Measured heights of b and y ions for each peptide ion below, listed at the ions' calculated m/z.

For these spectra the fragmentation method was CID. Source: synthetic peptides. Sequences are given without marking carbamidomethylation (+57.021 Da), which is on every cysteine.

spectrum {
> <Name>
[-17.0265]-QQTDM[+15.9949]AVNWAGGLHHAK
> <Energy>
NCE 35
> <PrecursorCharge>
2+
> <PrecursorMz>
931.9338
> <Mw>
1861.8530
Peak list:
341.146 -- 20 <b3>
355.209 -- 100 <y3>
456.173 -- 130 <b4>
488.759 -- 20 <y9²⁺>
492.268 -- 460 <y4>
545.781 -- 30 <y10²⁺>
595.315 -- 20 <y11²⁺>
603.208 -- 500 <b5>
605.352 -- 40 <y5>
630.833 -- 70 <y12²⁺>
662.373 -- 160 <y6>
674.245 -- 519 <b6>
704.351 -- 430 <y13²⁺>
719.395 -- 579 <y7>
754.833 -- 30 <b14²⁺>
761.865 -- 90 <y14²⁺>
773.313 -- 280 <b7>
790.432 -- 559 <y8>
812.388 -- 100 <y15²⁺>
823.362 -- 180 <b15²⁺>
858.881 -- 340 <b16²⁺>
876.418 -- 20 <y16²⁺>
887.356 -- 220 <b8>
976.511 -- 420 <y9>
1073.436 -- 500 <b9>
1090.554 -- 999 <y10>
1144.473 -- 50 <b10>
1189.623 -- 310 <y11>
1201.494 -- 10 <b11>
1258.516 -- 20 <b12>
1260.660 -- 160 <y12>
1407.695 -- 10 <y13>
1508.659 -- 120 <b14>
1645.718 -- 60 <b15>
1716.755 -- 20 <b16>
}

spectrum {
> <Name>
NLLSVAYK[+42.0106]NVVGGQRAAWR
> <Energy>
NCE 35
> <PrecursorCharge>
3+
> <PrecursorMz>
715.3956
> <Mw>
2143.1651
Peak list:
228.134 -- 40 <b2>
341.218 -- 110 <b3>
361.198 -- 10 <y2>
422.730 -- 50 <y7²⁺>
428.250 -- 40 <b4>
451.241 -- 120 <y8²⁺>
500.775 -- 50 <y9²⁺>
503.272 -- 10 <y4>
527.319 -- 20 <b5>
550.310 -- 30 <y10²⁺>
572.822 -- 10 <b10²⁺>
598.356 -- 40 <b6>
607.331 -- 70 <y11²⁺>
622.356 -- 20 <b11²⁺>
650.867 -- 10 <b12²⁺>
659.374 -- 30 <y5>
679.377 -- 20 <b13²⁺>
692.384 -- 90 <y12²⁺>
743.407 -- 20 <b14²⁺>
761.419 -- 10 <b7>
773.916 -- 270 <y13²⁺>
787.432 -- 10 <y6>
809.434 -- 390 <y14²⁺>
821.457 -- 20 <b15²⁺>
844.454 -- 10 <y7>
856.976 -- 10 <b16²⁺>
858.968 -- 250 <y15²⁺>
892.494 -- 30 <b17²⁺>
901.475 -- 30 <y8>
902.484 -- 999 <y16²⁺>
931.525 -- 20 <b8>
959.026 -- 939 <y17²⁺>
985.534 -- 10 <b18²⁺>
1144.636 -- 10 <b10>
1243.704 -- 30 <b11>
1300.726 -- 20 <b12>
}

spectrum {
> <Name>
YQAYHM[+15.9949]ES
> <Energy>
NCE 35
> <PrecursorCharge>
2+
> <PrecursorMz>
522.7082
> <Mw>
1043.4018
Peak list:
292.129 -- 500 <b2>
363.166 -- 130 <b3>
382.128 -- 50 <y3>
405.666 -- 20 <b6²⁺>
441.177 -- 40 <y7²⁺>
470.187 -- 350 <b7²⁺>
663.289 -- 30 <b5>
682.250 -- 160 <y5>
753.287 -- 999 <y6>
810.324 -- 30 <b6>
881.346 -- 20 <y7>
939.367 -- 10 <b7>
}

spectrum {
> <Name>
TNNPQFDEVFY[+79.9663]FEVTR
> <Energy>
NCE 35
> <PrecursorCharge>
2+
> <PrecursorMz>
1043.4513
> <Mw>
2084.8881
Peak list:
375.235 -- 50 <y3>
504.278 -- 50 <y4>
555.252 -- 20 <b5>
570.760 -- 10 <y8²⁺>
651.346 -- 140 <y5>
692.795 -- 20 <y10²⁺>
702.321 -- 70 <b6>
766.329 -- 20 <y11²⁺>
817.348 -- 30 <b7>
830.358 -- 40 <y12²⁺>
878.885 -- 999 <y13²⁺>
894.376 -- 210 <y6>
935.906 -- 390 <y14²⁺>
946.390 -- 90 <b8>
992.927 -- 30 <y15²⁺>
1140.513 -- 170 <y8>
1192.527 -- 60 <b10>
1269.555 -- 90 <y9>
1384.582 -- 250 <y10>
1435.557 -- 60 <b11>
1531.651 -- 220 <y11>
1582.625 -- 30 <b12>
1711.668 -- 40 <b13>
1756.762 -- 150 <y13>
1810.736 -- 40 <b14>
1911.784 -- 20 <b15>
}

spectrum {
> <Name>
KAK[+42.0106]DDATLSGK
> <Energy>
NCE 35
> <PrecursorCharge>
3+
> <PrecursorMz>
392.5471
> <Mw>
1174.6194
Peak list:
202.629 -- 20 <y4²⁺>
253.153 -- 30 <y5²⁺>
291.166 -- 50 <y3>
300.653 -- 10 <b5²⁺>
336.172 -- 80 <b6²⁺>
370.245 -- 10 <b3>
386.695 -- 999 <b7²⁺>
404.250 -- 90 <y4>
443.237 -- 30 <b8²⁺>
486.753 -- 10 <b9²⁺>
488.751 -- 80 <y9²⁺>
505.298 -- 70 <y5>
515.264 -- 20 <b10²⁺>
600.299 -- 20 <b5>
671.336 -- 30 <b6>
}

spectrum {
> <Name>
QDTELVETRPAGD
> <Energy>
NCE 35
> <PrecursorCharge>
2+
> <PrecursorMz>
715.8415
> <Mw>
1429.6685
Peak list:
244.093 -- 60 <b2>
262.103 -- 40 <y3>
345.140 -- 30 <b3>
359.156 -- 250 <y4>
373.177 -- 30 <y7²⁺>
474.183 -- 60 <b4>
479.254 -- 20 <y9²⁺>
515.257 -- 240 <y5>
536.767 -- 50 <b9²⁺>
585.293 -- 180 <b10²⁺>
587.267 -- 190 <b5>
594.299 -- 70 <y11²⁺>
616.305 -- 390 <y6>
620.812 -- 90 <b11²⁺>
649.323 -- 140 <b12²⁺>
651.812 -- 330 <y12²⁺>
686.336 -- 230 <b6>
745.348 -- 999 <y7>
815.378 -- 120 <b7>
844.416 -- 450 <y8>
916.426 -- 70 <b8>
957.500 -- 190 <y9>
1072.527 -- 380 <b9>
1086.543 -- 50 <y10>
1169.580 -- 70 <b10>
1187.590 -- 140 <y11>
}